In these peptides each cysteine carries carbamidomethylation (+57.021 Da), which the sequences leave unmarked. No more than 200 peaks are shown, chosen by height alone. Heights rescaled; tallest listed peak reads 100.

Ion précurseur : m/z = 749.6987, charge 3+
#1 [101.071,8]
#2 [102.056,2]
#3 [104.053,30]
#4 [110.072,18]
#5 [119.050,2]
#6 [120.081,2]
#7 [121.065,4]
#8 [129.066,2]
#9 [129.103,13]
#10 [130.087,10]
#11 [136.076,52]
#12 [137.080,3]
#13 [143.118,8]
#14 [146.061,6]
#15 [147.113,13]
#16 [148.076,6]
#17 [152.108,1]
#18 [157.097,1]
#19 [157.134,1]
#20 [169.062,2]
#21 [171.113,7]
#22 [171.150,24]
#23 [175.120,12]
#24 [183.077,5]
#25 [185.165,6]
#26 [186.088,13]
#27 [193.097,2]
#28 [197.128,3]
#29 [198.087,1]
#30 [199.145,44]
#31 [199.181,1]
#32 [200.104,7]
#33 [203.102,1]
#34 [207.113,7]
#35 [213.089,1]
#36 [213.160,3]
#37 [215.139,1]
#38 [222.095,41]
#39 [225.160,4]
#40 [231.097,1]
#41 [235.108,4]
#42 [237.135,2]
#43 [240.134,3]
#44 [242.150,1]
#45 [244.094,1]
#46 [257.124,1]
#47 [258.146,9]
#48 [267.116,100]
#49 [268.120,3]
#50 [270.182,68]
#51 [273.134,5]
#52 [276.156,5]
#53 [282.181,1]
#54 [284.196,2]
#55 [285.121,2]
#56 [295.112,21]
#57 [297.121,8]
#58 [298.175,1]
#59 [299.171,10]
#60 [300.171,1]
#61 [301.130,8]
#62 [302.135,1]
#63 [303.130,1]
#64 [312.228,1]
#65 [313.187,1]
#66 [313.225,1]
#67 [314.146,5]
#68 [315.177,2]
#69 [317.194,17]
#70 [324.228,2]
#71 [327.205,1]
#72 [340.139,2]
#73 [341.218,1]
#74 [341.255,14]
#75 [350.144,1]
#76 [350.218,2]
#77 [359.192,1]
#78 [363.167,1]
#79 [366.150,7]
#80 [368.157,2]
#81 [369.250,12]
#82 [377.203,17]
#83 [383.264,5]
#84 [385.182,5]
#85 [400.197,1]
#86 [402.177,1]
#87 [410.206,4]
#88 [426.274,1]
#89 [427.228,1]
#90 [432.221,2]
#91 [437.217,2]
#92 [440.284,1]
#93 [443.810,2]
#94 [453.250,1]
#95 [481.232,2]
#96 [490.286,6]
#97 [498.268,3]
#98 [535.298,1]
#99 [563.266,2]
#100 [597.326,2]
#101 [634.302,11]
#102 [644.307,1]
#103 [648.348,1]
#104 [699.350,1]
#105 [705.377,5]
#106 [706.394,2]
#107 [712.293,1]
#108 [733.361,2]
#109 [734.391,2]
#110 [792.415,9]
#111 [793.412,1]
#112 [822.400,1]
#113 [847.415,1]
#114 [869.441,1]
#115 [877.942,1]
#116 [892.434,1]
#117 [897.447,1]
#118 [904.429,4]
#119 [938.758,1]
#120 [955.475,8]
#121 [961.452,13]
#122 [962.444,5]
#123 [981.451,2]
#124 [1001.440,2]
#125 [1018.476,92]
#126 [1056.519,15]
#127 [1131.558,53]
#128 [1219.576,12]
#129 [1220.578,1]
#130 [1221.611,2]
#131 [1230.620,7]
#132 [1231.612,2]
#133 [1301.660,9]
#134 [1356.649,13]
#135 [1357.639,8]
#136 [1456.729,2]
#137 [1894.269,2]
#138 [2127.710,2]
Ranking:
  MYAQGQLVHYTYSGSALTEK	0.99
Formula: C100H151N25O32S
Monoisotopic mass: 2246.0678 Da
Error: +2.9 ppm
Intensity explained: 39%
Bond coverage: 13 of 19
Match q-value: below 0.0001
Precursor neutral mass: 2246.074 Da
Residues the ladder does not order: M1-Y2, Q4-V8, S15-A16
Labelled peaks: 267.116: a2; 136.076: Imm-Y; 104.053: Imm-M; 295.112: b2; 110.072: Imm-H; 377.203: y3; 1056.519: y10; 1356.649: y12; 129.103: y1-H2O; 147.113: y1; 1219.576: y11; 299.171: int. GQL; 130.087: y1-NH3; 258.146: y2-H2O; 792.415: y8; 101.071: Imm-Q; 955.475: y9; 366.150: b3; 490.286: y4; 276.156: y2; 314.146: int. QGQ; 385.182: int. AQGQ; 705.377: y7; 268.120: a2 isotope; 137.080: Imm-Y isotope; 237.135: y4-NH3 2+; 102.056: Imm-E; 350.218: int. LVH; 257.124: int. AQG; 363.167: int. YAQ; 793.412: y8 isotope; 427.228: int. QGQL; 303.130: int. SGSA; 341.218: int. QLV; 648.348: y6; 400.197: int. VHY; 402.177: int. HYT; 359.192: y3-H2O; 1220.578: y11 isotope
Likely co-fragmented peptide: VVAVIGGGNVAMDAAR [z=2] - 175.120: y1; 199.145: b2; 270.182: b3; 317.194: y3; 369.250: b4; 432.221: y4; 563.266: y5; 634.302: y6; 847.415: y8; 904.429: y9; 961.452: y10; 1018.476: y11; 1131.558: y12; 1230.620: y13; 1301.660: y14

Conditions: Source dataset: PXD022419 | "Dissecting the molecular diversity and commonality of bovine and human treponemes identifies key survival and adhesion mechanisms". The protease here was trypsin. Measurements were performed with Q Exactive as the instrument.